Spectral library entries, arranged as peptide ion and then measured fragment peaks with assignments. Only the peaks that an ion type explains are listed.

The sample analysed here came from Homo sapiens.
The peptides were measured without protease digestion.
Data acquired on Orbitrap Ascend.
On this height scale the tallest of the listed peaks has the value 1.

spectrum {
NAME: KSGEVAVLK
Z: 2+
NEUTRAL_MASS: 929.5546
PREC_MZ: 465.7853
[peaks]
129.102|0.240 (y1-H2O)
130.086|0.086 (y1-NH3)
147.113|0.083 (y1)
260.197|0.066 (y2)
456.776|0.061 (prec-H2O++)
572.303|0.046 (b6)
654.350|0.030 (b7-NH3)
671.372|0.088 (b7)
715.436|0.101 (y7)
784.457|0.083 (b8)
802.468|0.413 (y8)
930.561|1.000 (prec)
}
Certainty: highly likely, 85%
Other possibilities: KISNEVLK (less likely, 10%)

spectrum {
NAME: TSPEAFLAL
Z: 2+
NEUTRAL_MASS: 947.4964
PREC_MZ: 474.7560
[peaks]
120.081|0.367 (imm F)
132.102|0.912 (y1)
161.092|0.300 (a2)
185.129|0.212 (y2-H2O)
189.087|0.182 (b2)
199.108|0.126 (int. PE-CO)
203.139|1.000 (y2)
227.103|0.407 (int. PE)
233.165|0.133 (int. FL-CO)
261.161|0.125 (int. FL)
298.140|0.963 (int. PEA)
316.223|0.110 (y3)
332.197|0.143 (int. AFL)
385.171|0.107 (int. SPEA)
445.209|0.523 (int. PEAF)
468.209|0.325 (b5-H2O)
486.220|0.265 (b5)
558.293|0.435 (int. PEAFL)
615.278|0.652 (b6-H2O)
629.330|0.409 (int. PEAFLA)
633.290|0.729 (b6)
728.361|0.445 (b7-H2O)
746.375|0.454 (b7)
760.427|0.107 (y7)
799.400|0.232 (b8-H2O)
817.411|0.127 (b8)
}
Certainty: highly likely, 95%